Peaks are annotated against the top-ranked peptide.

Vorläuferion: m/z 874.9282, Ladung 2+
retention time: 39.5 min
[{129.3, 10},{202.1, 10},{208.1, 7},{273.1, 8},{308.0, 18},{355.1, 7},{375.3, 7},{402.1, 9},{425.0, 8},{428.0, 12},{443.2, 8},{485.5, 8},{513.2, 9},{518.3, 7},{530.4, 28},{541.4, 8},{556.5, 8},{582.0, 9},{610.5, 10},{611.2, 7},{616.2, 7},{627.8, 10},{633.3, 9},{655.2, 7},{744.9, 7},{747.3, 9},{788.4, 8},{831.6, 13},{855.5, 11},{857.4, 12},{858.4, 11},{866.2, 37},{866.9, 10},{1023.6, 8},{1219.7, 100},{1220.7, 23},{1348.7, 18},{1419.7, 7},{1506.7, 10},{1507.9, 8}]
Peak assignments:
375.3  y3 +TVR
1023.6  y9
1219.7  y11 +PV
610.5  y11 2+
1348.7  y12 +E
1419.7  y13 +A
1506.7  y14 +S
530.4  b5
855.5  b8 +PVE
744.9  y14-H2O 2+
513.2  b5-NH3
866.2  parent-H2O 2+
866.9  parent-NH3 2+
1220.7  y11 isotope
1507.9  y14 isotope
Assignment: KNSAEPVEAFEGDTVR (confidence 0.99)
Monoisotopic mass: 1747.8377 Da
Precursor error: +2.4 ppm
Matched intensity: 56%
Bonds covered: 7 of 15
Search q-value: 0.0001
Neutral mass: 1747.842 Da
Order not fixed by the main ion series: K1-N2, P6-V7, A9-D13, T14-R16

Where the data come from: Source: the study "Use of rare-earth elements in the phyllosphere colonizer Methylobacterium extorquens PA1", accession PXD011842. The analysed material came from Methylorubrum extorquens PA1. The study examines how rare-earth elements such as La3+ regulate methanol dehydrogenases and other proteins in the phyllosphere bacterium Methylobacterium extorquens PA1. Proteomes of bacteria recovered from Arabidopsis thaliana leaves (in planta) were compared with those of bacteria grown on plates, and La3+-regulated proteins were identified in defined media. Experimental condition: strain: PA1; material: bacterial cells. Digest: trypsin. Mass spectrometer Orbitrap Fusion, fragmentation HCD. Fragments were measured at unit resolution, so match them within 0.5 m/z.